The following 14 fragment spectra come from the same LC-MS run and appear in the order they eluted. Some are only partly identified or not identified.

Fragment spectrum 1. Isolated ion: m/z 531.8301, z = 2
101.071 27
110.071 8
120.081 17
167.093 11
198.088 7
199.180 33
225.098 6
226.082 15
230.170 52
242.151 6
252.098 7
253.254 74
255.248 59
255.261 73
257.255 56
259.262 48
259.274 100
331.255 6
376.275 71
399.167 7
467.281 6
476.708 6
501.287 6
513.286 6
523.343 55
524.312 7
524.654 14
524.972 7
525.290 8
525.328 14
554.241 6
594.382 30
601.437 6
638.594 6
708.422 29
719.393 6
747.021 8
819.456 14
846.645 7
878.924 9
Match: unknown
Measured neutral mass: 1061.646 Da

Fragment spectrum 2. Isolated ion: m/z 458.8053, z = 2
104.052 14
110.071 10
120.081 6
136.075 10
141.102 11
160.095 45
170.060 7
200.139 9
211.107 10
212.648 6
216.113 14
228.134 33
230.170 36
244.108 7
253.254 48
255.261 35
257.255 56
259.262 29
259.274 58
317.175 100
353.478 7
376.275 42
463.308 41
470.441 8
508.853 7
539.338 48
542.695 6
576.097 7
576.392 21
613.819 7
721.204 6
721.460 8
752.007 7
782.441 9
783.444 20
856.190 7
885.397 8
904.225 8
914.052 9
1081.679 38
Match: unassigned
Measured neutral mass: 915.596 Da

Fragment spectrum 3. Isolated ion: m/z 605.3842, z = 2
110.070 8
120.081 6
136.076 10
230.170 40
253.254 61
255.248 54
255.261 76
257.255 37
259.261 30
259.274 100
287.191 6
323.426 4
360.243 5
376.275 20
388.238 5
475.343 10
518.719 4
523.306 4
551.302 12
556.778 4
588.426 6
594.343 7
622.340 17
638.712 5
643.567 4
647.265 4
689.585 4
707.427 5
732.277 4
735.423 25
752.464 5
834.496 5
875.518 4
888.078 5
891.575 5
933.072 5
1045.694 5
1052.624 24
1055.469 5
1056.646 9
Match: (tmt)-GTYALVK(tmt) - probable
Modified residues: a TMT 6/10/11-plex tag on the N-terminus and a TMT 6/10/11-plex tag on K7 | Formula: C51[13C]8H98N10[15N]2O14 | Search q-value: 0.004 | Measured neutral mass: 1208.754 Da | Order taken from the database: none
Identified fragments:
mz,ion
136.076,imm(Y)
230.170,tag ion
287.191,b1+
360.243,a2+
376.275,y1+
388.238,b2+
475.343,y2+
523.306,a3+
551.302,b3+
588.426,y3+
594.343,a4+
622.340,b4+
707.427,a5+
735.423,b5+
834.496,b6+

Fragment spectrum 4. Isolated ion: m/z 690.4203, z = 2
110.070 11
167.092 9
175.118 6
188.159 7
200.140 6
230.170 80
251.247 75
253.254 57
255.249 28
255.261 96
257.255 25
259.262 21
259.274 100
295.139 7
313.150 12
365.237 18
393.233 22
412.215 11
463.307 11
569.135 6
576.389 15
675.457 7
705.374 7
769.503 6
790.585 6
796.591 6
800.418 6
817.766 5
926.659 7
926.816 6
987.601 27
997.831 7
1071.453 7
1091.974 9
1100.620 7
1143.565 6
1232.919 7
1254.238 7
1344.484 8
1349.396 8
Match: (tmt)-YPSQVLSK(tmt) - favoured
Measured neutral mass: 1378.826 Da
Identified fragments:
mz,ion
230.170,tag ion
365.237,a1+
393.233,b1+
463.307,y2+
576.389,y3+
675.457,y4+
705.374,b4+
987.601,y7+

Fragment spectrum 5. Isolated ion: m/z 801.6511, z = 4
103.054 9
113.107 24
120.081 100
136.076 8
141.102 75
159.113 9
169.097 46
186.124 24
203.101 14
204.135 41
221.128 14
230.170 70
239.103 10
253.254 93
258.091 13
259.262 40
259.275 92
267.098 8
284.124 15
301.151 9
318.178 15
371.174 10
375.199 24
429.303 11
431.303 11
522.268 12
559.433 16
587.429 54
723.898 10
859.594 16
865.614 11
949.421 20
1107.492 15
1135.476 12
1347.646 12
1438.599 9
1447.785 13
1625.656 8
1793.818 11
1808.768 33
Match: none found
Measured neutral mass: 3202.575 Da

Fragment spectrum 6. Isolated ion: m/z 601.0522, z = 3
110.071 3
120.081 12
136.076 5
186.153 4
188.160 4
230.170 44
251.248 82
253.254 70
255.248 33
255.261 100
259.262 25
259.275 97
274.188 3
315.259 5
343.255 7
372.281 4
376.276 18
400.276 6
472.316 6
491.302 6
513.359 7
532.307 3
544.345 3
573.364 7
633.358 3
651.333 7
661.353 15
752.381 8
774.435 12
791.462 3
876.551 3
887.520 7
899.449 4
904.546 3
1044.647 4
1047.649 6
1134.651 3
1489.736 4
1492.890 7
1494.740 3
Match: (tmt)-GLLSPEELK(tmt)K(tmt) - outside chance or (tmt)-IGRLVMRAALDK(tmt) - outside chance
The fragments do not clearly separate these candidates.
Measured neutral mass: 1800.135 Da
Identified fragments (first sequence):
mz,ion
230.170,tag ion
372.281,a2+
376.276,y1+
400.276,b2+
513.359,b3+
544.345,y5-NH3++
Looks chimeric with: (tmt)-YRELLFTC(cam)DK(tmt)/3 at m/z 601.67, with y2+ 491.302, y3+ 651.333, y4+ 752.381, b4+ 791.462, y5+ 899.449, b5+ 904.546

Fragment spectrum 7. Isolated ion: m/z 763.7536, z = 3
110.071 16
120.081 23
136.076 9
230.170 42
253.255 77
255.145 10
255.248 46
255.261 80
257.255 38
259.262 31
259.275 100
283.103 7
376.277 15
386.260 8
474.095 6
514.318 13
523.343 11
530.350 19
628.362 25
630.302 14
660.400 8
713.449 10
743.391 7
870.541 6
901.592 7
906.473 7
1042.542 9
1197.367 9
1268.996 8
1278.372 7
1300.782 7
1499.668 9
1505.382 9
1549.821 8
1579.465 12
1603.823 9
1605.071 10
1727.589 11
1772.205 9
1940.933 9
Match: (tmt)-GVQNIGEDFK(tmt)LPTC(cam)PR - probable
Modified residues: a TMT 6/10/11-plex tag on the N-terminus, a TMT 6/10/11-plex tag on K10 and carbamidomethylation on C14 | Formula: C95[13C]8H167N25[15N]2O29S | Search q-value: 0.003 | Measured neutral mass: 2288.239 Da | Order taken from the database: G1-V2, I5-D8, F9-K10, P12-R16
Identified fragments:
mz,ion
120.081,imm(F)
230.170,tag ion
255.145,y2-NH3+
386.260,b2+
514.318,b3+
628.362,b4+
630.302,y5+
743.391,y6+
1042.542,b8+

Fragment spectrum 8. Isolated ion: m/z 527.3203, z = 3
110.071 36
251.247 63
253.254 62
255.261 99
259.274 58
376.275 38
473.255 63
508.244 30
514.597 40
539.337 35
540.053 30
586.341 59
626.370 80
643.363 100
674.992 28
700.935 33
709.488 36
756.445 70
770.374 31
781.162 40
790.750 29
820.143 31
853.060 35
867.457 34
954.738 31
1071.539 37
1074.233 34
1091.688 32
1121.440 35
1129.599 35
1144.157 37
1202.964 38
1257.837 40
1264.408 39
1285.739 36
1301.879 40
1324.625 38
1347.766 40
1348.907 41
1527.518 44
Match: (tmt)-ENLGIVVSYK(tmt) - probable
Modified residues: a TMT 6/10/11-plex tag on the N-terminus and a TMT 6/10/11-plex tag on K10 | Formula: C67[13C]8H124N14[15N]2O20 | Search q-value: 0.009 | Measured neutral mass: 1578.939 Da | Order taken from the database: E1-N2
Identified fragments:
mz,ion
376.275,y1+
473.255,b2+
539.337,y2+
586.341,b3+
626.370,y3+
643.363,b4+
756.445,b5+

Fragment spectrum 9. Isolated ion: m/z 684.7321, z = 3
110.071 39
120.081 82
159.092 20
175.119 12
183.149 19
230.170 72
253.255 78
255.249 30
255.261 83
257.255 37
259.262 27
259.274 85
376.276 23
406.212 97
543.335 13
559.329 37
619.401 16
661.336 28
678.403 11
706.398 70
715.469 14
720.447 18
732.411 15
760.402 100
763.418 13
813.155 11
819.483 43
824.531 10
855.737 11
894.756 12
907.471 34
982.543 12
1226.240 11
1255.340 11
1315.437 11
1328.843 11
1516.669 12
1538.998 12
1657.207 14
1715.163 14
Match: (tmt)-SQDTVFVIGGVTGSVK(tmt) - probable
Modified residues: a TMT 6/10/11-plex tag on the N-terminus and a TMT 6/10/11-plex tag on K16 | Formula: C86[13C]8H156N20[15N]2O28 | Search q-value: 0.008 | Measured neutral mass: 2051.174 Da | Order taken from the database: S1-T4, V7-V11, G13-V15
Identified fragments:
mz,ion
120.081,imm(F)
230.170,tag ion
376.276,y1+
619.401,y4+
661.336,b4+
720.447,y5+
732.411,a5+
760.402,b5+
907.471,b6+

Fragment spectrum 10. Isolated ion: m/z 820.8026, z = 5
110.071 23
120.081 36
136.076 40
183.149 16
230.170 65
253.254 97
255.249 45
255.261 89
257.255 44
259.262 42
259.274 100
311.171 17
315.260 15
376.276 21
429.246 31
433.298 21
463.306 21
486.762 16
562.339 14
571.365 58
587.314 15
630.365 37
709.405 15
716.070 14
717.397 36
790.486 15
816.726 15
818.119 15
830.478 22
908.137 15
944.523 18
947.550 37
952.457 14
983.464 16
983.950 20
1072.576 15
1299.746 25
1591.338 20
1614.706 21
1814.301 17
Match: no reliable match
Measured neutral mass: 4098.977 Da

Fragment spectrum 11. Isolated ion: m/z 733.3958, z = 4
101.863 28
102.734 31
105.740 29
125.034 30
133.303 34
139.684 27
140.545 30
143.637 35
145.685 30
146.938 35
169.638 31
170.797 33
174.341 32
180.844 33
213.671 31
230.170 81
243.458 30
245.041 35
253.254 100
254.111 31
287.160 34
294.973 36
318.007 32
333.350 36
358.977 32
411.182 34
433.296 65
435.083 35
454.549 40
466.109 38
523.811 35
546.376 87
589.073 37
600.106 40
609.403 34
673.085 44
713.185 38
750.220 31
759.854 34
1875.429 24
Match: unassigned
Measured neutral mass: 2929.554 Da

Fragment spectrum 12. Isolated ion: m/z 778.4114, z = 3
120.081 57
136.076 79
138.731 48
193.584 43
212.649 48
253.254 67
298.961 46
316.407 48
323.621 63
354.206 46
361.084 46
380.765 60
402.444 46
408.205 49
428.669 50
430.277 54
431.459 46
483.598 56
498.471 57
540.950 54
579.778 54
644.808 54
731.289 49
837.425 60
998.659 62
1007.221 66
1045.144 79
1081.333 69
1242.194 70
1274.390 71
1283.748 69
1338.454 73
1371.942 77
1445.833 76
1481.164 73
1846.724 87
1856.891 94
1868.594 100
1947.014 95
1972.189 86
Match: no reliable match
Measured neutral mass: 2332.212 Da

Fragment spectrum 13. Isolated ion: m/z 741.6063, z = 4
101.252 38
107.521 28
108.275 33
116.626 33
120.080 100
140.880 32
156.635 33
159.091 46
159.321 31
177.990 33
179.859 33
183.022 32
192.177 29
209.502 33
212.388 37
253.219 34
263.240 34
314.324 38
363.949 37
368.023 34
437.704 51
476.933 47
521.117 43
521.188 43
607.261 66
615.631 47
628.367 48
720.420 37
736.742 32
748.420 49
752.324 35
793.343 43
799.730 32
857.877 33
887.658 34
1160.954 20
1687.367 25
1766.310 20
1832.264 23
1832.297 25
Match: (tmt)-GTVNFVNEAFQNIDTQYWSAC(cam)GGR - uncertain
Measured neutral mass: 2962.396 Da
Identified fragments:
mz,ion
120.080,imm(F)
159.091,imm(W)
607.261,y6+
720.420,a5+
748.420,b5+
793.343,y7+

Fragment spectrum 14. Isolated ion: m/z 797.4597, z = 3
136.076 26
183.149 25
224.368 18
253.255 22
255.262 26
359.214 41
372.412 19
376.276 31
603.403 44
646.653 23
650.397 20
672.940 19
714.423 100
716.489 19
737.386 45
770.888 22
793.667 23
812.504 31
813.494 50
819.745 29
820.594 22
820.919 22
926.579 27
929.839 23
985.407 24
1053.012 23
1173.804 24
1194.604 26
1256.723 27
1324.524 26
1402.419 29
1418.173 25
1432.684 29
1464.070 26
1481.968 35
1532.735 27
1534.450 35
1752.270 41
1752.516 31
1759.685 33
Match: (tmt)-EILEVLSSAENYPINIK(tmt) - probable
Modified residues: a TMT 6/10/11-plex tag on the N-terminus and a TMT 6/10/11-plex tag on K17 | Formula: C103[13C]8H182N22[15N]2O33 | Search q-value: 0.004 | Measured neutral mass: 2389.357 Da | Order taken from the database: I2-E4, S7-P13, N15-I16
Identified fragments:
mz,ion
136.076,imm(Y)
359.214,b1+
376.276,y1+
603.403,y3+
714.423,b4+
716.489,y4+
813.494,b5+
926.579,b6+

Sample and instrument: Sample from Mytilus galloprovincialis. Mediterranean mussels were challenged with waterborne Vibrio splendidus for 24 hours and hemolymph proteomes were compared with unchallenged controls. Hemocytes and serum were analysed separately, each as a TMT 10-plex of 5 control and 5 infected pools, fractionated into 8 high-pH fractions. The sample: run type: fraction series; material: hemocytes; tmt mix: 5 control and 5 Vibrio splendidus infected pools; fraction: high pH fraction 6. Protein cleavage by trypsin. Recorded on LTQ Orbitrap Elite.